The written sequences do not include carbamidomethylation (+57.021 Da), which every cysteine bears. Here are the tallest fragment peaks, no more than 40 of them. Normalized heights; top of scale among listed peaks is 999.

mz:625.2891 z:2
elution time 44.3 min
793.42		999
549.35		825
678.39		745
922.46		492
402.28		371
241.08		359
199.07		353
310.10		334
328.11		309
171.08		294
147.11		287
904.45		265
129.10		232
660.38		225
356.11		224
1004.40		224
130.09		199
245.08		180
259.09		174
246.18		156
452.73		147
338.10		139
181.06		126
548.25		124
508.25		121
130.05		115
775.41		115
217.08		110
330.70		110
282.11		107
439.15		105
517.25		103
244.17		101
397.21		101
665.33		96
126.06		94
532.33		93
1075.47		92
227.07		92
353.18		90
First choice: (-17.03)-QSEEDEFRVK (99%)
Mods: cyclisation to pyroglutamate on the N-terminus
Theoretical neutral mass: 1248.5622 Da
Matched intensity: 87%
Protein: PALM2-AKAP2 fusion protein (PALM2AKAP2, Q9Y2D5)
Position in protein: 69-78
Explained peaks: y_1-H2O at 129.10, y_1-NH3 at 130.09, y_1 at 147.11, a_2 at 171.08, b_2-H2O at 181.06, b_2 at 199.07, int. SE at 217.08, int. ED-H2O at 227.07, int. EE-H2O at 241.08, int. ED at 245.08, y_2 at 246.18, int. EE at 259.09, b_3-H2O at 310.10, b_3 at 328.11, y_5-H2O 2+ at 330.70, y_6 2+ at 397.21, y_3 at 402.28, b_4-H2O at 439.15, y_7-H2O 2+ at 452.73, y_8-H2O 2+ at 517.25, y_4-NH3 at 532.33, int. DEFR at 548.25, y_4 at 549.35, y_5-H2O at 660.38, y_5 at 678.39, y_6-H2O at 775.41, y_6 at 793.42, y_7-H2O at 904.45, y_7 at 922.46, b_8 at 1004.40

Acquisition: organism=Homo sapiens. Sample details: clinical group: histologically normal; time: fetal; material: heart; extract: basic reversed-phase peptide fractionation; method: basic reversed-phase fractionation, LTQ Orbitrap Elite; fraction: 14. The digestion used trypsin. Fragmentation was done with HCD.